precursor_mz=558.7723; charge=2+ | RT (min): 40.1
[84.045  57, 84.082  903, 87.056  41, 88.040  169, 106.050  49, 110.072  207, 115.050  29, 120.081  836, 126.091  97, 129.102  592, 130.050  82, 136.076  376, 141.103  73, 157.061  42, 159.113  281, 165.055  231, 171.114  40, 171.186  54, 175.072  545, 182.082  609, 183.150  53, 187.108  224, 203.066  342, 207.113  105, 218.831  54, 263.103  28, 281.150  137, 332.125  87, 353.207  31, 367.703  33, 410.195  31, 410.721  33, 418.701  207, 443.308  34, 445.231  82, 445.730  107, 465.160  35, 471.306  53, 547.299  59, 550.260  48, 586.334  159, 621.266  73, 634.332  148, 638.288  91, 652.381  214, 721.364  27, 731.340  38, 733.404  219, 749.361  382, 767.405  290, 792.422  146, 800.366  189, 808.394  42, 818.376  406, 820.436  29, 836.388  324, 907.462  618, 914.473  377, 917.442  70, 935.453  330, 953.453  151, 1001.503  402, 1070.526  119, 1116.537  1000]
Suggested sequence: DSFDRKSVY, secure, 99%
Modified residues: none | Elemental formula: C49H73N13O17 | Calculated mass: 1115.5247 Da | Error: +4.8 ppm | Explained intensity: 74% | Neutral mass: 1115.530 Da | Order not shown by the fragments: none
Peak annotations: precursor at 1116.537 | Imm-K-17 at 84.082 | Imm-F at 120.081 | a8 at 907.462 | y1 at 182.082 | a2 at 175.072 | b7-18 at 818.376 | y8 at 1001.503 | b6 at 749.361 | y7 at 914.473 | Imm-Y at 136.076 | b2 at 203.066 | b8 at 935.453 | b7 at 836.388 | y6 at 767.405 | internal SV-28 at 159.113 | internal SV at 187.108 | y5 at 652.381 | b7^2 at 418.701 | a1 at 88.040 | y2 at 281.150 | b3-18 at 332.125 | b5 at 621.266 | b8-18 at 917.442 | internal FDRK at 547.299 | internal RKSV at 471.306 | precursor-17^2 at 550.260 | a7 at 808.394 | b6-18 at 731.340 | b4 at 465.160 | internal FD at 263.103 | a6 at 721.364

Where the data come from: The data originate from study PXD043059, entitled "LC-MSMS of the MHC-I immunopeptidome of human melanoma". Sample origin: Homo sapiens. Recorded for this sample: extract: MHC class I immunoprecipitated peptides. The peptides went into the measurement without being digested by a protease. Tandem mass spectra were obtained on orbitrap.